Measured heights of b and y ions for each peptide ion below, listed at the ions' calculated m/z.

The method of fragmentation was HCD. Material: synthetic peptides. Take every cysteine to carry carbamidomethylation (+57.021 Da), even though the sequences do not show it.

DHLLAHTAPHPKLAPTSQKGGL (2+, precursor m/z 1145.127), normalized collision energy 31
1087.613;100 [y21²⁺]
787.431;88 [y8]
1022.558;85 [b19²⁺]
366.177;81 [b3]
550.298;70 [b5]
1196.700;69 [y12]
859.442;59 [b8]
479.261;56 [b4]
1093.554;55 [b10]
788.405;49 [b7]
253.093;43 [b2]
858.468;40 [y9]
374.240;38 [y4]
687.357;38 [b6]
962.542;32 [y19²⁺]
1430.811;29 [y14]
1019.084;27 [y20²⁺]
958.510;25 [b18²⁺]
1079.579;25 [b21²⁺]
1051.069;19 [b20²⁺]
906.000;18 [y18²⁺]
589.330;16 [y6]
971.552;15 [y10]
1431.786;15 [b13]
1502.823;15 [b14]
870.481;12 [y17²⁺]
502.298;8 [y5]
1318.702;8 [b12]
1501.849;8 [y15]
956.495;5 [b9]
894.481;4 [b17²⁺]
1099.647;4 [y11]
1333.759;4 [y13]
690.378;2 [y7]

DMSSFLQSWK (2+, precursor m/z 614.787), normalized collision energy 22
982.499;100 [y8]
247.075;39 [b2]
895.467;33 [y7]
661.367;22 [y5]
808.435;22 [y6]
420.224;19 [y3]
548.283;17 [y4]
334.107;13 [b3]
491.753;13 [y8²⁺]
147.113;7 [y1]
681.291;6 [b6]
333.192;5 [y2]
557.273;4 [y9²⁺]
421.139;2 [b4]
568.207;2 [b5]
809.350;2 [b7]

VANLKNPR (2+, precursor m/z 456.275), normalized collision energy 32
371.222;100 [y6²⁺]
406.741;93 [y7²⁺]
514.310;84 [y4]
741.437;81 [y6]
175.119;61 [y1]
627.394;49 [y5]
285.156;41 [b3]
171.113;34 [b2]
272.172;32 [y2]
386.215;31 [y3]
314.200;11 [y5²⁺]
812.474;10 [y7]

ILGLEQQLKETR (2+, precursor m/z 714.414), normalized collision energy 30
601.330;100 [y10²⁺]
657.872;67 [y11²⁺]
1201.654;48 [y10]
1031.548;37 [y8]
284.197;33 [b3]
276.167;30 [y2]
902.505;26 [y7]
227.175;19 [b2]
405.209;15 [y3]
533.304;15 [y4]
646.388;15 [y5]
774.447;15 [y6]
516.278;11 [y8²⁺]
572.820;11 [y9²⁺]
175.119;7 [y1]
782.441;7 [b7]
1152.662;7 [b10]
1144.632;4 [y9]

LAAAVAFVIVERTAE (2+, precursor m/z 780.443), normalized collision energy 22
1134.615;100 [y10]
817.441;92 [y7]
1063.578;82 [y9]
916.510;68 [y8]
426.271;67 [b5]
704.357;66 [y6]
743.445;55 [b8]
497.308;54 [b6]
327.203;48 [b4]
605.289;46 [y5]
644.377;44 [b7]
671.398;39 [b13²⁺]
476.246;38 [y4]
856.529;32 [b9]
620.874;29 [b12²⁺]
1233.684;28 [y11]
256.166;24 [b3]
706.917;21 [b14²⁺]
320.145;19 [y3]
955.598;19 [b10]
1240.741;19 [b12]
219.098;18 [y2]
185.128;15 [b2]
1084.640;12 [b11]
1341.789;12 [b13]
148.060;11 [y1]
1304.721;7 [y12]
1375.758;7 [y13]
688.383;3 [y13²⁺]
1412.826;2 [b14]

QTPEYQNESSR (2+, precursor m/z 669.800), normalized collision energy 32
1109.486;100 [y9]
555.247;87 [y9²⁺]
883.390;40 [y7]
720.327;25 [y6]
230.114;20 [b2]
592.269;20 [y5]
1012.433;13 [y8]
349.183;10 [y3]
478.226;6 [y4]
605.770;4 [y10²⁺]
175.119;3 [y1]
262.151;3 [y2]
442.199;2 [y7²⁺]
1210.533;1 [y10]

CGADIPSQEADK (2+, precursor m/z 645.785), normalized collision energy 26
774.363;100 [y7]
404.123;34 [b4]
289.096;18 [b3]
517.208;18 [b5]
1002.474;18 [y9]
887.447;11 [y8]
218.059;10 [b2]
1073.511;7 [y10]
677.310;4 [y6]
333.177;3 [y3]
462.219;3 [y4]
1130.532;3 [y11]
262.140;2 [y2]
147.113;1 [y1]
387.685;1 [y7²⁺]
590.278;1 [y5]